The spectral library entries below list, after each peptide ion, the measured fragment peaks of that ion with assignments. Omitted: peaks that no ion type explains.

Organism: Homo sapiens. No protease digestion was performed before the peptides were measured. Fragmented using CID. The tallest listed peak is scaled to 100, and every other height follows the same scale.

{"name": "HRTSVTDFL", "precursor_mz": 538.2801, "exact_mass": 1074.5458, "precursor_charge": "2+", "mzs": [235.108, 263.102, 279.170, 294.167, 341.684, 364.149, 390.194, 399.198, 463.727, 472.732, 495.243, 581.315, 664.353, 682.363, 779.381, 782.391, 797.390, 944.459], "intensities": [4, 3, 15, 7, 2, 3, 7, 65, 17, 100, 4, 16, 4, 9, 2, 2, 39, 4], "label": ["internal DF-CO", "internal DF", "y2", "b2", "b6^2", "internal TDF", "b7-H2O^2", "b7^2", "b8-H2O^2", "b8^2", "y4", "b5", "b6-H2O", "b6", "b7-H2O", "y7", "b7", "b8"]}
Assignment confidence: secure

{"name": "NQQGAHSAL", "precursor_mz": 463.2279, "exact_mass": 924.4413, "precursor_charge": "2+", "mzs": [225.098, 226.082, 243.108, 290.171, 353.156, 354.141, 362.161, 371.167, 388.674, 389.167, 397.201, 397.680, 406.206, 427.230, 498.266, 499.227, 537.276, 555.288, 636.286, 665.331, 666.321, 683.347, 723.314, 777.328, 794.354], "intensities": [8, 25, 50, 5, 6, 6, 9, 24, 58, 51, 7, 100, 12, 25, 9, 12, 6, 67, 15, 15, 49, 71, 9, 16, 47], "label": ["b2-H2O", "b2-NH3", "b2", "y3", "b3-H2O", "b3-NH3", "b7^2", "b3", "b8-H2O^2", "b8-NH3^2", "y8-H2O^2", "b8^2", "y8^2", "y4", "y5", "b5", "y6-H2O", "y6", "b6", "y7-H2O", "y7-NH3", "y7", "b7", "b8-NH3", "b8"]}
Assignment confidence: secure